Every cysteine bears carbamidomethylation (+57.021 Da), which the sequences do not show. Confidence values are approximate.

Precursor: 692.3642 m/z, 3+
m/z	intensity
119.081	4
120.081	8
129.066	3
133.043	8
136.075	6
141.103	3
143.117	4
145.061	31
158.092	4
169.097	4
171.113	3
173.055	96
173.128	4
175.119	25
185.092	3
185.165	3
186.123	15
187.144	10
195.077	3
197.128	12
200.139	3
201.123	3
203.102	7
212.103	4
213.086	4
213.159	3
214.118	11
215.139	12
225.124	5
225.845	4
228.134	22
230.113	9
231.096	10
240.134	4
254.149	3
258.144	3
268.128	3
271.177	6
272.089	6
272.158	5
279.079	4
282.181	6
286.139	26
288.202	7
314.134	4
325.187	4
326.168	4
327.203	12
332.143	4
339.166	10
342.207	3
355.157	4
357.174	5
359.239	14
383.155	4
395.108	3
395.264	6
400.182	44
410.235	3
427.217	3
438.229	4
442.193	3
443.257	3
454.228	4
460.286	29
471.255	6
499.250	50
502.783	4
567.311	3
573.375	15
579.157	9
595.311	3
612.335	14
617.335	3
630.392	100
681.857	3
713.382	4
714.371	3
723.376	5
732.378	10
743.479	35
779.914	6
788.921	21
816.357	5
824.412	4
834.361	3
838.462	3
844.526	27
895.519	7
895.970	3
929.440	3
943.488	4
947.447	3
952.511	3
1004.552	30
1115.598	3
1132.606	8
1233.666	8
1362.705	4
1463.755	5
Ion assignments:
| m/z | ion |
|---|---|
| 175.12 | y1 +R |
| 288.20 | y2 +L |
| 359.24 | y3 +A |
| 460.29 | y4 +T |
| 573.38 | y5 +L |
| 630.39 | y6 +G |
| 743.48 | y7 +L |
| 844.53 | y8 +T |
| 1004.55 | y9 +C |
| 502.78 | y9++ |
| 1132.61 | y10 +Q |
| 1233.67 | y11 +T |
| 617.34 | y11++ |
| 1362.71 | y12 +E |
| 681.86 | y12++ |
| 1463.76 | y13 +T |
| 732.38 | y13++ |
| 788.92 | y14++ +I |
| 838.46 | y15++ +V |
| 173.06 | b1 +[+43.0058]-E |
| 286.14 | b2 +L |
| 400.18 | b3 +N |
| 499.25 | b4 +V |
| 612.34 | b5 +I |
| 713.38 | b6 +T |
| 158.09 | y1-NH3 |
| 271.18 | y2-NH3 |
| 443.26 | y4-NH3 |
| 1115.60 | y10-NH3 |
| 723.38 | y13-H2O++ |
| 779.91 | y14-H2O++ |
| 268.13 | b2-H2O |
| 383.16 | b3-NH3 |
| 595.31 | b5-NH3 |
| 824.41 | b7-H2O |
| 145.06 | a1 |
| 258.14 | a2 |
| 471.26 | a4 |
| 143.12 | internal LG-CO |
| 171.11 | internal LG |
| 185.17 | internal VI-CO |
| 186.12 | internal NV-CO |
| 187.14 | internal IT-CO |
| 197.13 | internal IT-H2O |
| 200.14 | internal LN-CO |
| 203.10 | internal TE-CO |
| 212.10 | internal TQ-H2O |
| 213.09 | internal TE-H2O |
| 213.16 | internal VI |
| 214.12 | internal NV |
| 215.14 | internal IT |
| 228.13 | internal LN |
| 230.11 | internal TQ |
| 231.10 | internal TE |
| 254.15 | internal TLG-H2O |
| 272.16 | internal TLG |
| 314.13 | internal TET-H2O |
| 327.20 | internal LNV |
| 332.14 | internal TET |
| 133.04 | imm(C(cam)) |
Best hit: [+43.0058]-ELNVITETQCTLGLTALR - 0.90
PTMs: carbamylation on the N-terminus
Chemical formula: C87H151N25O31S
Precursor mass error: -1.0 ppm
Explained intensity: 83%
Cleavages seen: 17 of 17
Protein: PHD finger protein 10 (PHF10, Q8WUB8)
Location: 125-142
Stretches of unproven order: none

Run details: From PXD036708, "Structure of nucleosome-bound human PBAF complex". The sample derives from Homo sapiens. PBAF (expressed in Expi293F cells) mixed 1:1 with acetylated nucleosome plus ADP-BeF3, cross-linked with DSS, acetone precipitated, reduced, alkylated, trypsin digested, C18 desalted; EASY-nLC, Q Exactive DDA, pLink2 analysis. Conditions of this sample: strain: Expi293F; material: purified recombinant PBAF complex bound to acetylated nucleosome; treatment: DSS cross-linking with ADP-BeF3. The proteins underwent trypsin digestion. MS2 spectra: HCD, acquired on Q Exactive.